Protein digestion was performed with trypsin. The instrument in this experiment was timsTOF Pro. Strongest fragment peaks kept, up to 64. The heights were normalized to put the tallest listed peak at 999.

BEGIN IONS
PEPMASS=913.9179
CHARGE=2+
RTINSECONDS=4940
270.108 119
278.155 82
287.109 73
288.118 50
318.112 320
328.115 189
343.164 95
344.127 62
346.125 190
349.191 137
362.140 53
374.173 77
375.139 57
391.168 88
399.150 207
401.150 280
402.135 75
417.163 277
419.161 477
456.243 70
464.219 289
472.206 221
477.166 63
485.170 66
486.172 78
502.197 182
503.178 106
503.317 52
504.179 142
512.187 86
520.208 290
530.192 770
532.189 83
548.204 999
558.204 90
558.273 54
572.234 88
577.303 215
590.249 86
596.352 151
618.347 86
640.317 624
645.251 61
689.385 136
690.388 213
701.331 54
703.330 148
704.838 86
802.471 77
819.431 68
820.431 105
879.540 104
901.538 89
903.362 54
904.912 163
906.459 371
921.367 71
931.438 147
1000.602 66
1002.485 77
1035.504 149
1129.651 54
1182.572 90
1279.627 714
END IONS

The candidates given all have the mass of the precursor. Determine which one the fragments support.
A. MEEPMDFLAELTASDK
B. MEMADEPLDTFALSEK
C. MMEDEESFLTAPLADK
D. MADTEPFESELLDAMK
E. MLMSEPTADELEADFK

The answer is D, MADTEPFESELLDAMK. Ion matches (b and y): 0 for A, 0 for B, 0 for C, 17 for D and 0 for E.

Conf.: 0.99
Ion assignments: {"int(ADT-H2O)": 270.11, "y2": 278.16, "int(ADT)": 288.12, "b3": 318.11, "int(DTE-H2O)": 328.12, "int(DTE)": 346.13, "y3": 349.19, "int(EPF)": 374.17, "a4": 391.17, "b4-H2O": 401.15, "int(ADTE)": 417.16, "b4": 419.16, "y4": 464.22, "a5": 520.21, "b5-H2O": 530.19, "b5": 548.20, "y5": 577.30, "int(PFESE)": 590.25, "y11^2": 640.32, "b6": 645.25, "y6": 690.39, "int(PFESEL)": 703.33, "y12^2": 704.84, "y7": 819.43, "b8-H2O": 903.36, "prec-H2O^2": 904.91, "y8": 906.46, "b8": 921.37, "y9": 1035.50, "y10": 1182.57, "y11": 1279.63}